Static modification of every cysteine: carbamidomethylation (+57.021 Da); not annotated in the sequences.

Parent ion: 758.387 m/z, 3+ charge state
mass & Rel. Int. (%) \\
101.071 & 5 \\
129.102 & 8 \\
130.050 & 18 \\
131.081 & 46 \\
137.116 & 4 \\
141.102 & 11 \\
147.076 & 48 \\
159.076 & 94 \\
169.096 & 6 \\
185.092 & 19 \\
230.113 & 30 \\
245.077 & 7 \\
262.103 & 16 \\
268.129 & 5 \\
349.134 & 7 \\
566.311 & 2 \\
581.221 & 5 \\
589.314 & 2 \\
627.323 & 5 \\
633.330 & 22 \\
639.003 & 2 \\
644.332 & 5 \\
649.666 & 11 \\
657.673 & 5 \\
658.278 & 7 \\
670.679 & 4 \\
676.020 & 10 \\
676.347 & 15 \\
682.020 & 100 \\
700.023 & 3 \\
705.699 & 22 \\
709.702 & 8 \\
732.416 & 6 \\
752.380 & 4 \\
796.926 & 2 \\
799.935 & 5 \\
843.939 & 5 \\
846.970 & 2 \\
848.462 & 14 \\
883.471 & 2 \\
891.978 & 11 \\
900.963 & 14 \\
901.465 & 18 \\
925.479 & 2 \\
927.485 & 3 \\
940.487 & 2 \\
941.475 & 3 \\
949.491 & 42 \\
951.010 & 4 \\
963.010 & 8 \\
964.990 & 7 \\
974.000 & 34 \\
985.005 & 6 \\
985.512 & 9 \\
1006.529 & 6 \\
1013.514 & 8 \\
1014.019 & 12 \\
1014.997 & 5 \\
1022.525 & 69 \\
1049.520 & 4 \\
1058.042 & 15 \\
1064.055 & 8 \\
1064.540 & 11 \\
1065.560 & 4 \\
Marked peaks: 147.08 (y1) | 262.10 (y2) | 349.13 (y3) | 581.22 (y5) | 796.93 (y13²⁺) | 925.48 (y15²⁺) | 974.00 (y16²⁺) | 1022.53 (y17²⁺) | 682.02 (y17³⁺) | 1058.04 (y18²⁺) | 705.70 (y18³⁺) | 159.08 (b2) | 230.11 (b3) | 846.97 (b15²⁺) | 963.01 (b17²⁺) | 1006.53 (b18²⁺) | 130.05 (y1-NH3) | 245.08 (y2-NH3) | 964.99 (y16-H2O²⁺) | 1013.51 (y17-H2O²⁺) | 1014.02 (y17-NH3²⁺) | 131.08 (a2) | 752.38 (precursor-H2O³⁺) | 141.10 (int. AP-CO) | 169.10 (int. AP) | 101.07 (imm(Q))
Best hit: SAAPPQEKKRKVEKDTMSDQ
Chance of being right: 90%
Runners-up: -
Modified residues: none
Molecular formula: C94H161N29O34S
Calculated monoisotopic mass: 2272.1481 Da
Share of listed intensity explained: 65%
Bond coverage: 9 of 19
Observed mass: 2272.139 Da
Stretches of unproven order: S1-A2, Q6-E7, K8-D15, T16-M17

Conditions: The sample derives from Homo sapiens. The sample: material: cell lysate; method: SILAC, Q Exactive; silac pair: MCF-10A vs MCF-7. Note that fragmentation was by HCD.